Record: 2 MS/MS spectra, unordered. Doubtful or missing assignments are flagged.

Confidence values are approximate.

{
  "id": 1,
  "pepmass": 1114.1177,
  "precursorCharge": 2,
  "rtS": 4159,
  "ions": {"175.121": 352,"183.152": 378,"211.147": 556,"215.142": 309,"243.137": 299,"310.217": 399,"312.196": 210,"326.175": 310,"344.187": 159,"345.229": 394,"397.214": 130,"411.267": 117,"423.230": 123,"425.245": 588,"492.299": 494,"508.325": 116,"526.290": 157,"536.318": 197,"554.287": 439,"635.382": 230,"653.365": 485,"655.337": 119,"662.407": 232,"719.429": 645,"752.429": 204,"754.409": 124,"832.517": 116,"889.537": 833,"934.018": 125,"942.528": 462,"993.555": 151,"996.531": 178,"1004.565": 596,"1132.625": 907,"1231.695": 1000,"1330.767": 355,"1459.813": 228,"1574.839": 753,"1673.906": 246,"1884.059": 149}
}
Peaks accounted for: 175.12 (y1), 183.15 (internal PL-CO), 211.15 (internal PL), 215.14 (a2), 243.14 (b2), 310.22 (internal PLV), 312.20 (internal LTP), 326.18 (b3-H2O), 344.19 (b3), 345.23 (y3), 411.27 (internal TPLV), 423.23 (b4-H2O), 425.25 (internal PLVD), 492.30 (y4), 536.32 (b5-H2O), 554.29 (internal PLVDE), 635.38 (b6-H2O), 662.41 (y6), 719.43 (y7), 832.52 (y8), 889.54 (y9), 934.02 (y18-NH3^2+), 942.53 (y18^2+), 996.53 (b9), 1004.57 (y10), 1132.63 (y11), 1231.70 (y12), 1330.77 (y13), 1459.81 (y14), 1574.84 (y15), 1673.91 (y16), 1884.06 (y18)
Top hit: ELTPLVDEVVQDGLGGIFGIR (prob. 0.50); else EITPLVDEVVQDGLGGIFGIR (prob. 0.50)
Mass alone cannot separate the I and L versions.

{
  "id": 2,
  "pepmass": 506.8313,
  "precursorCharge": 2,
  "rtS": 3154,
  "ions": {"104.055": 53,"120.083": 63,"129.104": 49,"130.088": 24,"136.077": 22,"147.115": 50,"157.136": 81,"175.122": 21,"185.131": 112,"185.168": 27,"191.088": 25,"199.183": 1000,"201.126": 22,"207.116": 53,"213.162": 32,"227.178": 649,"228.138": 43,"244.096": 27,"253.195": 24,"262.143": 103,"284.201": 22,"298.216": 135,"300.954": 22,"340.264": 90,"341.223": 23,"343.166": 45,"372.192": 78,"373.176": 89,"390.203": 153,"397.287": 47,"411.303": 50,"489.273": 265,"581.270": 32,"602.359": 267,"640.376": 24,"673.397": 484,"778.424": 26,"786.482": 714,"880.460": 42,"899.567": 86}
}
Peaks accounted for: 129.10 (y1-H2O), 130.09 (y1-NH3), 147.12 (y1), 157.14 (internal LA-CO), 185.13 (internal LA), 185.17 (internal IV-CO), 199.18 (a2), 213.16 (internal IV), 227.18 (b2), 228.14 (internal VQ), 244.10 (internal QD), 262.14 (y2), 284.20 (internal AIV), 298.22 (internal LLA), 340.26 (b3), 341.22 (internal IVQ), 343.17 (internal VQD), 372.19 (y3-H2O), 373.18 (y3-NH3), 390.20 (y3), 397.29 (internal LAIV), 411.30 (b4), 489.27 (y4), 602.36 (y5), 673.40 (y6), 786.48 (y7), 899.57 (y8)
Top hit: LLLAIVQDK (prob. 0.75); else LILAIVQDK (prob. 0.25)
Mass alone cannot separate the I and L versions.

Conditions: The peptides come from proteins digested with trypsin. The fragmentation method was HCD, and the measurements were made on Q Exactive HF-X.